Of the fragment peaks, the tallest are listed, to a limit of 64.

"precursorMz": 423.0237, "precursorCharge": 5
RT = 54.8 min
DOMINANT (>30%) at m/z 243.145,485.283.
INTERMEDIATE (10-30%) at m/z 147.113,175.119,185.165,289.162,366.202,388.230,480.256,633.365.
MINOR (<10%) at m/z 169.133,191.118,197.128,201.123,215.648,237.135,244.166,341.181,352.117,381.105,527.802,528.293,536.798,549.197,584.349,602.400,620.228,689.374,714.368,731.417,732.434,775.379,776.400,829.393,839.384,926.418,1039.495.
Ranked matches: {"VHTDKEESLLLDWDRVR": "99%"}
Modified residues: none | Molecular formula: C92H147N27O30 | Error: +0.7 ppm | Bond coverage: 8 of 16 | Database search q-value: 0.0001 | Source protein: DNA topoisomerase 3-beta-1 (Top3b, Q9Z321) | Residues: 247-263 | Protein's organism: Mus musculus | Precursor neutral mass: 2110.082 Da | Order taken from the database: V1-H2, T3-E7, L11-D12, W13-D14, R15-V16
Ion assignments: 175.119 y1 +R, 215.648 y3^2 +RV, 366.202 y5^2 +WD, 480.256 y7^2 +LD, 536.798 y8^2 +L, 237.135 b2 +VH, 839.384 b7, 926.418 b8 +S, 528.293 y4-NH3, 714.368 y5-NH3, 829.393 y6-NH3, 775.379 b13-NH3^2

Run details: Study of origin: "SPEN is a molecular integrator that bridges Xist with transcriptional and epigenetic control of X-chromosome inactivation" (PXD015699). Species of origin: Mus musculus. Sample details: material: nuclear extract; extract: GFP-trap immunoprecipitate. The digesting enzyme was trypsin. For these measurements the instrument was Q Exactive HF-X and fragmentation was done by HCD.